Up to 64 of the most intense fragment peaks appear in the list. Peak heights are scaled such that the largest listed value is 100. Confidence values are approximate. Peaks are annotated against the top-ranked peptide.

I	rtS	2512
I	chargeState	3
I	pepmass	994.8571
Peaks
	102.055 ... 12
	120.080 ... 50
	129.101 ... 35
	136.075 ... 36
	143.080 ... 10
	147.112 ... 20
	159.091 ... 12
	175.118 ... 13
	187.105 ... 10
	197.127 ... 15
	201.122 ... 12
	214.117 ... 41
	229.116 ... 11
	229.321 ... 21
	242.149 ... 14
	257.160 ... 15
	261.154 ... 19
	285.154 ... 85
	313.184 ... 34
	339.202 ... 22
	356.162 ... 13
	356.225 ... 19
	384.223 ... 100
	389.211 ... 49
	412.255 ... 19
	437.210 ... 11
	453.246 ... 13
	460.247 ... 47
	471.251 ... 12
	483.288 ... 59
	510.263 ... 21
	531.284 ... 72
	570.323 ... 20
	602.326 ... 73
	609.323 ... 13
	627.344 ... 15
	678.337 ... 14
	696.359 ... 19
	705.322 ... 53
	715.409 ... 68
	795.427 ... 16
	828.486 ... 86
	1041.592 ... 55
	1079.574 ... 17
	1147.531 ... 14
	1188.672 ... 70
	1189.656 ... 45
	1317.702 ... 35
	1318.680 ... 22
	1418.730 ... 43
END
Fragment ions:
384.22 → b(5)
828.49 → y(9)
285.15 → b(4)
602.33 → y(7)
531.28 → y(6)
1188.67 → y(12)
715.41 → y(8)
483.29 → b(6)
1041.59 → y(11)
120.08 → immonium F
389.21 → y(4)
460.25 → y(5)
1418.73 → b(17)-H2O
214.12 → b(3)
129.10 → y(1)-H2O
1317.70 → y(13)
313.18 → internal AAAV
147.11 → y(1)
570.32 → b(7)
261.15 → y(2)
356.23 → a(5)
1079.57 → b(14)
795.43 → b(10)
257.16 → a(4)
627.34 → b(8)
242.15 → internal AAV
609.32 → b(8)-H2O
201.12 → internal VE-CO
102.06 → immonium E
229.12 → internal VE
187.11 → internal VS
143.08 → b(2)
Hits:
  AAAAVVSGPAAAAAVEEQTEFNVILAAAGANK, very high
Molecular formula: C130H212N36O44 | Calculated monoisotopic mass: 2981.5458 Da | Intensity explained: 77% | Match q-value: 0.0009 | Specificity: one end was not made by the enzyme | Order not shown by the fragments: P9-A10, V15-T19, N22-V23, G29-A30

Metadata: The biological material was derived from Vibrio cholerae O1 biovar El Tor str. N16961. Experimental condition: material: cell lysate immunoprecipitate; genotype: wild type with SPA-tagged vcdP over-expression plasmid; treatment: anti-FLAG pull-down; medium: LB; time: mid-log phase. Digestion protease: trypsin. MS2 spectra: HCD, acquired on Q Exactive Plus.